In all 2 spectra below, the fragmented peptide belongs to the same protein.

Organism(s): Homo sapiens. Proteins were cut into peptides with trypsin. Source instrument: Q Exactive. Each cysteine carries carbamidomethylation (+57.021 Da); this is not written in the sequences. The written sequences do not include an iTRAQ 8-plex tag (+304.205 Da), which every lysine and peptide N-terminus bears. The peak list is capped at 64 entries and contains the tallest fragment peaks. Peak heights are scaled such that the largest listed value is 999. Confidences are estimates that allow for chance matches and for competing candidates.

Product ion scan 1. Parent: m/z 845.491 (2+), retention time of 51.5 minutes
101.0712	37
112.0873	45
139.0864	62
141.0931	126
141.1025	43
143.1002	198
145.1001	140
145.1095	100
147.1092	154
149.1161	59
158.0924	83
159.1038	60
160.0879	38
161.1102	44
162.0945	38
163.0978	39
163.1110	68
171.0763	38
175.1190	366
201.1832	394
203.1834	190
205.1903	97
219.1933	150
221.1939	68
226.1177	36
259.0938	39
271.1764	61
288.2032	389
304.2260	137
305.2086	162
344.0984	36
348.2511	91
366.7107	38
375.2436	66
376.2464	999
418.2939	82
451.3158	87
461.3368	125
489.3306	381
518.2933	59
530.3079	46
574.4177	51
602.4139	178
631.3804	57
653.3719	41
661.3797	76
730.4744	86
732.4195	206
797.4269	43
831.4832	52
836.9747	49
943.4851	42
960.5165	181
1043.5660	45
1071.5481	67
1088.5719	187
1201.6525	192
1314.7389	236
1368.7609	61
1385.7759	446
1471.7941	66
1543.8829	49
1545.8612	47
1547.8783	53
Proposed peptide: ALLQNNTLTELR, probability 99%
Ion assignments: imm(Q) 101.0712 | imm(R-NH3) 112.0873 | y1-NH3 158.0924 | y1 175.1190 | y2-NH3 271.1764 | y2 288.2032 | a1 348.2511 | y6²⁺ 366.7107 | b1 376.2464 | a2 461.3368 | b2 489.3306 | y4 518.2933 | a3 574.4177 | b3 602.4139 | y5 631.3804 | b4 730.4744 | y6 732.4195 | parent-NH3²⁺ 836.9747 | y8-NH3 943.4851 | y8 960.5165 | y9-NH3 1071.5481 | y9 1088.5719 | y10 1201.6525 | y11 1314.7389 | b10-NH3 1385.7759

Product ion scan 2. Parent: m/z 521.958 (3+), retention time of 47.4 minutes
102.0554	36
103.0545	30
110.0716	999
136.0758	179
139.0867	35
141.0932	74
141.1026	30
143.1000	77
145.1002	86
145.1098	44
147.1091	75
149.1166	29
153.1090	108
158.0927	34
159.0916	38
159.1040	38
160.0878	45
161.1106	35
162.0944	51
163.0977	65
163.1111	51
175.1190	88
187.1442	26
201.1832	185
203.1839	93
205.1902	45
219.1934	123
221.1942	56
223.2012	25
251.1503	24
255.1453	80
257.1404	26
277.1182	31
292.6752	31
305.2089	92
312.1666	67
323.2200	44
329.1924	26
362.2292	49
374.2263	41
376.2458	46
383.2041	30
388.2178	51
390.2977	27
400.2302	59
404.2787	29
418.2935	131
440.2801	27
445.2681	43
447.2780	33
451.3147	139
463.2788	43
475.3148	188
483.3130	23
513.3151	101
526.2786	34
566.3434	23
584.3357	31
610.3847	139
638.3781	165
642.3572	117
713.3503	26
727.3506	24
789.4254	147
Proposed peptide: LGYHFELAGPR, probability 99%
Ion assignments: imm(E) 102.0554 | imm(H) 110.0716 | imm(Y) 136.0758 | y1-NH3 158.0927 | y1 175.1190 | y2-NH3 255.1453 | internal FE 277.1182 | y3-NH3 312.1666 | y3 329.1924 | y4-NH3 383.2041 | a1 390.2977 | y4 400.2302 | b1 418.2935 | b2 475.3148 | y5 513.3151 | b6²⁺ 526.2786 | a3 610.3847 | b3 638.3781 | y6 642.3572 | y7 789.4254

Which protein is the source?
Leiomodin-1 (LMOD1, P29536).

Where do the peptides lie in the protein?
ALLQNNTLTELR (410-421), LGYHFELAGPR (450-460).

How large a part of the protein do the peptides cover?
The sequence coverage is 23 of 600 residues, equal to 4%.